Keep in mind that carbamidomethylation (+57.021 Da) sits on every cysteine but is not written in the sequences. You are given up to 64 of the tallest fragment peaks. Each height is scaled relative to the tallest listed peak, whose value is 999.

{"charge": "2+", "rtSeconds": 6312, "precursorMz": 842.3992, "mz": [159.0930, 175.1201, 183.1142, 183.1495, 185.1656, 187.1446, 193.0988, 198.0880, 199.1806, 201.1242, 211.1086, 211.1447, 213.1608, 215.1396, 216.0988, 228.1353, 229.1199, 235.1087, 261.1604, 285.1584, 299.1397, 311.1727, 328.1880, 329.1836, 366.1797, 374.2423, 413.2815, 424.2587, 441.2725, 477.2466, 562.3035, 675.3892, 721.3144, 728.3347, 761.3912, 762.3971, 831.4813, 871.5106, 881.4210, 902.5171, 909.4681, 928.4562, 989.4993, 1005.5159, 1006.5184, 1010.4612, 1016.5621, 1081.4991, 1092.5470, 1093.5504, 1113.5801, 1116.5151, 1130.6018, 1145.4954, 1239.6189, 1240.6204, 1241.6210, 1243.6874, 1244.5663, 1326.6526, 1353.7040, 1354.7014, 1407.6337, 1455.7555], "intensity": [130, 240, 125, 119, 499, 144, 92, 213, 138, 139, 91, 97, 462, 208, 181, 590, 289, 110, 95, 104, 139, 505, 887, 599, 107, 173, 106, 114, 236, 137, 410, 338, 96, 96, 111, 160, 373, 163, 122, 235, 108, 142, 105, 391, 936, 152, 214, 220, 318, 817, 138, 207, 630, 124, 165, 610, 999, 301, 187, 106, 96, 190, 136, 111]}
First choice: LEDPLGMTVYEGFGR
Assignment confidence: 90%
Molecular formula: C75H114N18O24S | Precursor mass error: -8.0 ppm | Matched intensity: 6% | Bond coverage: 5 of 14 | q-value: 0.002 | Source protein: Ig-like domain-containing protein (A0A8R2LWB6) | Residues: 154-168 | Taxon: Bombyx mori | Stretches of unproven order: L1-D3, P4-L5, G6-M7, T8-V9, Y10-G14
Peak labels: 175.1201 is y1, 728.3347 is y6, 928.4562 is y8, 1116.5151 is y10, 1326.6526 is y12, 215.1396 is a2
Probably co-isolated: LNTLFSPFGNITNSR, charge 2, m/z 840.94; its peaks: 228.1353 is b2, 329.1836 is b3, 761.3912 is y7, 1005.5159 is y9, 1092.5470 is y10, 1239.6189 is y11

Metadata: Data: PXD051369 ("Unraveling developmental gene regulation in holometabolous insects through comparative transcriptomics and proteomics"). Derived from Bombyx mori. Sample details: material: whole animal; time: pupa, day 3 post-pupation; stage: pupa. Protein cleavage by trypsin. Spectra were acquired by HCD fragmentation; the instrument was Orbitrap Exploris 480.